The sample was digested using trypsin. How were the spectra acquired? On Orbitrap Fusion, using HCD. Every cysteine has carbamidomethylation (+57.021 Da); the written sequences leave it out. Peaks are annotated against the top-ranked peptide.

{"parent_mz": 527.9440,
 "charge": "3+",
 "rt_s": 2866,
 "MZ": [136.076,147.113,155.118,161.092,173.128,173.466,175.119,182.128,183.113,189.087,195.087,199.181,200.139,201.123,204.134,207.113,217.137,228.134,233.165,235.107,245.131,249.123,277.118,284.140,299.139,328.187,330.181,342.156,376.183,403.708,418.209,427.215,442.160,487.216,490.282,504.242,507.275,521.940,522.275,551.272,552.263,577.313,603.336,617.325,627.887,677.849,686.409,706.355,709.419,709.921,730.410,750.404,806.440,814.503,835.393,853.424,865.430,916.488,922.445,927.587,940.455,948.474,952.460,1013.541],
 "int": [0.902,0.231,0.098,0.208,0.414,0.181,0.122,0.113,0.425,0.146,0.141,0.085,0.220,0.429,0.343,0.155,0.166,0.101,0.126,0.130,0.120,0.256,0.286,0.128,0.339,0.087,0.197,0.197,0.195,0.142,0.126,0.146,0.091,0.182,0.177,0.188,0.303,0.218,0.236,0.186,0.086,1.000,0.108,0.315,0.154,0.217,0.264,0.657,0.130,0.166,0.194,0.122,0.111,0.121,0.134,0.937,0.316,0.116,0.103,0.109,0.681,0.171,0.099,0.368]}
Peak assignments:
- 147.11: y1 +K
- 204.13: y2 +G
- 376.18: y4 +GD
- 504.24: y5 +Q
- 617.33: y6 +L
- 730.41: y7 +L
- 916.49: y8 +W
- 1013.54: y9 +P
- 507.28: y9^2+
- 677.85: y12^2+ +FGH
- 228.13: b2 +QV
- 487.22: y5-NH3
- 551.27: b5-H2O
- 835.39: b7-NH3
- 948.47: b8-NH3
- 200.14: a2
- 521.94: prec-H2O^3+
- 342.16: internal FGH
- 522.28: prec-H2O^3+ iso1
Top candidate: QVFGHPWLLQGDGK (confidence 0.99)
Mods: none | Chemical formula: C74H108N20O19 | Theoretical neutral mass: 1580.8100 Da | Explained intensity: 27% | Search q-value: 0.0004 | Neutral mass: 1580.810 Da | Order not fixed by the main ion series: Q1-V2, F3-H5, G11-D12
Probably co-isolated: YYDVILKPVITEK, charge 3, m/z 527.64; its peaks: b3 442.16, y6 686.41, y7 814.50, y8 927.59